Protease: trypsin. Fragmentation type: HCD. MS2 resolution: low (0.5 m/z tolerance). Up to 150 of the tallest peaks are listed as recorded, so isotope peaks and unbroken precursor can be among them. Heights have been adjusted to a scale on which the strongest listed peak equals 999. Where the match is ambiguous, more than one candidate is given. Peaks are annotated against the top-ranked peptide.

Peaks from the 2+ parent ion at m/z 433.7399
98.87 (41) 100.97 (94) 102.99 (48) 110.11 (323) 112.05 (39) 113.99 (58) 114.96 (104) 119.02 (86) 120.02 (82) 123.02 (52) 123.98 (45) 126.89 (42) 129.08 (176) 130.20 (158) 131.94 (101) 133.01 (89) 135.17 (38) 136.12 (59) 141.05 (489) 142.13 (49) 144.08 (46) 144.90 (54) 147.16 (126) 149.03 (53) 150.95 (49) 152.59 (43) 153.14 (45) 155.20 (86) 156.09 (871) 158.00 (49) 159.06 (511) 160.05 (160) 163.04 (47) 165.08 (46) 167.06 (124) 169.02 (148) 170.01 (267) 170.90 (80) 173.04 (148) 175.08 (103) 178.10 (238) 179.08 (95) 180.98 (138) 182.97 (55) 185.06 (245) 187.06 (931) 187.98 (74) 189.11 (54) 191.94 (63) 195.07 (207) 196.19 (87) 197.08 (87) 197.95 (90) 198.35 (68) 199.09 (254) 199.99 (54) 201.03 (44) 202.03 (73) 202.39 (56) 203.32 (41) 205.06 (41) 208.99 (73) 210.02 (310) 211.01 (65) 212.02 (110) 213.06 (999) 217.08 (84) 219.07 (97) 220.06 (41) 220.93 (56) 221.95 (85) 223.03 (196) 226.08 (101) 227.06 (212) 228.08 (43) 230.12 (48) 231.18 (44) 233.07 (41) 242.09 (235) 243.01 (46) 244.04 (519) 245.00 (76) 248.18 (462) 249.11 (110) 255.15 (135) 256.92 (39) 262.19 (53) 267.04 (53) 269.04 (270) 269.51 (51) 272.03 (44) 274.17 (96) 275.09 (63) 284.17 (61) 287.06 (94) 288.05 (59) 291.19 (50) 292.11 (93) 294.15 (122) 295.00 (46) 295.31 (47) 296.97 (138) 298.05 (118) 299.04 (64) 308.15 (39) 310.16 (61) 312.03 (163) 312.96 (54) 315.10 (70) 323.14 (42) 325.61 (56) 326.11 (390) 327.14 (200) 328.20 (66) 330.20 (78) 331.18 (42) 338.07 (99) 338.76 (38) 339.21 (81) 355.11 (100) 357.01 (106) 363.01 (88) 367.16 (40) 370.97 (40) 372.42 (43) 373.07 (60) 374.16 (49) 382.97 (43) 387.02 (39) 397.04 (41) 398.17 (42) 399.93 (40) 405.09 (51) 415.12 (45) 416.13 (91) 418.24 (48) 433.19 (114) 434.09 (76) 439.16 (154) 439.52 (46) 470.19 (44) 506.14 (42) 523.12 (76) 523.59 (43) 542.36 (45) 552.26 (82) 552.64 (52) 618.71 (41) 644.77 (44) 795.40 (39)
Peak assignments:
y1 +H 156.09
y2 +G 213.06
y3 +L 326.11
y4 +L 439.16
y5 +L 552.26
y8 +DGA 795.40
b2 +AD 187.06
b3 +G 244.04
b4 +A 315.10
y2-18 195.07
y3-18 308.15
b2-18 169.02
b3-18 226.08
a2 159.06
immonium H 110.11
Rank 1: ADGALLLGH
Match confidence: secure
Mods: none
Formula: C38H63N11O12
Monoisotopic mass: 865.4658 Da
Precursor mass error: -0.6 ppm
Intensity explained: 31%
Bond coverage: 8 of 8
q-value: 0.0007
Cleavage: one end was not made by the enzyme